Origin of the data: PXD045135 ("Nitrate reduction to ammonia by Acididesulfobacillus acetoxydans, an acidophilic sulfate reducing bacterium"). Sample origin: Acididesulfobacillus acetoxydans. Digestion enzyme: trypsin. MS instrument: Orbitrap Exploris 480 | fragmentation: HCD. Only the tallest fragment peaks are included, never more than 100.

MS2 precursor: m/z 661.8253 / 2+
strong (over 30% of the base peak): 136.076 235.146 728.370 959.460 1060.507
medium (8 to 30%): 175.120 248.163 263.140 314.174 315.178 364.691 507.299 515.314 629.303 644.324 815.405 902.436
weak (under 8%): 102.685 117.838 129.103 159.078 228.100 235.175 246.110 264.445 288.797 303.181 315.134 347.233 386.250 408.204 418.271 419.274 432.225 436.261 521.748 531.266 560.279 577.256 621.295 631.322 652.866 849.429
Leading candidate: YVTGSSPAQEGAR, 99%
Explained intensity: 74%
Protein: CRISPR-associated protein TM1802 (DEACI_0127, A0A8S0Y048)
Position in protein: 226-238
Protein's organism: Acididesulfobacillus acetoxydans
Neutral mass: 1321.636 Da
Stretches of unproven order: Y1-V2, G11-A12
Interpreted peaks: y1 at 175.120, y3 at 303.181, y4 at 432.225, y5 at 560.279, y6 at 631.322, y7 at 728.370, y7^2 at 364.691, y8 at 815.405, y8^2 at 408.204, y9 at 902.436, y10 at 959.460, y11 at 1060.507, b2 at 263.140, y11-18^2 at 521.748, b6-18 at 577.256, a2 at 235.146, int(TG) at 159.078, int(TGS-18) at 228.100, int(TGS) at 246.110, int(QEG) at 315.134, Y immonium at 136.076